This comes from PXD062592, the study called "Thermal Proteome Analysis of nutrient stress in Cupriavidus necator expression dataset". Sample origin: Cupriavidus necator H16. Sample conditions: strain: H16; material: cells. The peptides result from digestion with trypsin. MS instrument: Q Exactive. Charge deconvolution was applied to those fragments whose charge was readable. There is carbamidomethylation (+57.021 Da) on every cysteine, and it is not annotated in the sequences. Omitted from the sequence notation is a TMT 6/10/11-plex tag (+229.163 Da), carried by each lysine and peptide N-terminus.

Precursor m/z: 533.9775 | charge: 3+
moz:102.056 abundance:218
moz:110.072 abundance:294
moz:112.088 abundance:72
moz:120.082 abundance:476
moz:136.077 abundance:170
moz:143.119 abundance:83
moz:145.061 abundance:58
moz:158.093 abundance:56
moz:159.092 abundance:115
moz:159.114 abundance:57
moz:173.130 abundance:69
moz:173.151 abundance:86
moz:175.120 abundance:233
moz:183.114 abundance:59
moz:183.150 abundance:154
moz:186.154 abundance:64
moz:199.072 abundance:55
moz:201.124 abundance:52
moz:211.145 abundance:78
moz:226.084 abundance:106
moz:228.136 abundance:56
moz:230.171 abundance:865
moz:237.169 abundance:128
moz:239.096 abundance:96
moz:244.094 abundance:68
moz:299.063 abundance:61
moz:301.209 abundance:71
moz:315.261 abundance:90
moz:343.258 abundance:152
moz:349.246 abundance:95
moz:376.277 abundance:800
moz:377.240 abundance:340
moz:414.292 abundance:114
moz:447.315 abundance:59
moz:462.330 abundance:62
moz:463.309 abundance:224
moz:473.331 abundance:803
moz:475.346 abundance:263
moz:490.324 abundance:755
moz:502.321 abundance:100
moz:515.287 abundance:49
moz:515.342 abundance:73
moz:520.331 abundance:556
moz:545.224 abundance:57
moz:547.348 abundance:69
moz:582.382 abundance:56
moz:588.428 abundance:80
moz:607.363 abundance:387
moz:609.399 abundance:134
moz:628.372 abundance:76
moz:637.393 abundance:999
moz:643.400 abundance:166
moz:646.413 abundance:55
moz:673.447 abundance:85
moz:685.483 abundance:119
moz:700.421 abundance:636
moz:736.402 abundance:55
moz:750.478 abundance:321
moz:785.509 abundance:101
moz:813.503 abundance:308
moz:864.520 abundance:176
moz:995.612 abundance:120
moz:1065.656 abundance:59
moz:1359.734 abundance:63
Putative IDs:
1. FLFLNESGSK 99%
Modifications: only the fixed ones | Chemical formula: C69[13C]8H120N14[15N]2O20 | Monoisotopic mass: 1598.9074 Da | Precursor error: +2.0 ppm | Intensity explained: 55% | Cleavages seen: 9 of 9 | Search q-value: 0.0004 | Protein match: Electron transfer flavoprotein-ubiquinone oxidoreductase (fixC, Q0KC07) | Residues: 96-105 | Observed mass: 1598.911 Da | Order not fixed by the main ion series: none
Assigned peaks: 102.056 -> immonium E, 120.082 -> immonium F, 145.061 -> internal SG, 226.084 -> internal NE-H2O, 228.136 -> internal LN, 230.171 -> tag ion, 244.094 -> internal NE, 349.246 -> a1, 376.277 -> y1, 377.240 -> b1, 462.330 -> a2, 463.309 -> y2, 490.324 -> b2, 502.321 -> y3-H2O, 520.331 -> y3, 607.363 -> y4, 609.399 -> a3, 637.393 -> b3, 736.402 -> y5, 750.478 -> b4, 864.520 -> b5